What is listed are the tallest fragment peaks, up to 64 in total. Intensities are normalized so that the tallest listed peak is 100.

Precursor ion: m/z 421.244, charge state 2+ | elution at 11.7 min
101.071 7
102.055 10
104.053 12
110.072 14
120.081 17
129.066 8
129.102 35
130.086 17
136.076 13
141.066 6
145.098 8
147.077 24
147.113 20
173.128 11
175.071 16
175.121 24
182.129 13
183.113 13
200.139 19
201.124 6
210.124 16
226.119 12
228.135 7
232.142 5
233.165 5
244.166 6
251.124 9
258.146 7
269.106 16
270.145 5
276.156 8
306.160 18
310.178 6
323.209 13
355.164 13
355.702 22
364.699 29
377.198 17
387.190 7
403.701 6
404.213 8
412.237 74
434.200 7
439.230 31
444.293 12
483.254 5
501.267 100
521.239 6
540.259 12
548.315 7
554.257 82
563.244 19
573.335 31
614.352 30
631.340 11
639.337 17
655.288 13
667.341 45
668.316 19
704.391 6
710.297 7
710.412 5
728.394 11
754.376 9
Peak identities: 147.113 y1+ +K, 276.156 y2+ +E, 404.213 y3+ +Q, 501.267 y4+ +P, 614.352 y5+ +I, 228.135 b2+ +QV, 129.102 y1-H2O+, 130.086 y1-NH3+, 258.146 y2-H2O+, 387.190 y3-NH3+, 483.254 y4-H2O+, 210.124 b2-H2O+, 323.209 b3-H2O+, 548.315 b5-H2O+, 101.071 a1+, 200.139 a2+, 412.237 p-H2O++, 355.164 int(PQE), 102.055 E immonium
Ranked matches:
* QVIPQEK (99%)
Modifications: none; Formula: C37H64N10O12; Monoisotopic mass: 840.4705 Da; Share of listed intensity explained: 37%; Backbone bonds with an ion: 5 of 6; From protein: 12-oxophytodienoate reductase (Celly_2878, F0RBP5); Position in protein: 218-224; Observed mass: 840.473 Da; Order not shown by the fragments: Q1-V2
Likely also present: SSIDTYR, 2+, precursor 421.21. Ions: 175.071 b2+, 175.121 y1+, 439.230 y3+, 554.257 y4+, 667.341 y5+, 754.376 y6+

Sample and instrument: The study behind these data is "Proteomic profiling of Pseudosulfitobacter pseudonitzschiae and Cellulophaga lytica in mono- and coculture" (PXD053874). Species in the dataset: Cellulophaga lytica and Pseudosulfitobacter pseudonitzschiae. Sample conditions: material: cells from agar colonies; medium: RMAR agar (1.2% agar). Protein digestion was performed with trypsin. Spectra were recorded on Orbitrap Exploris 480 using HCD fragmentation.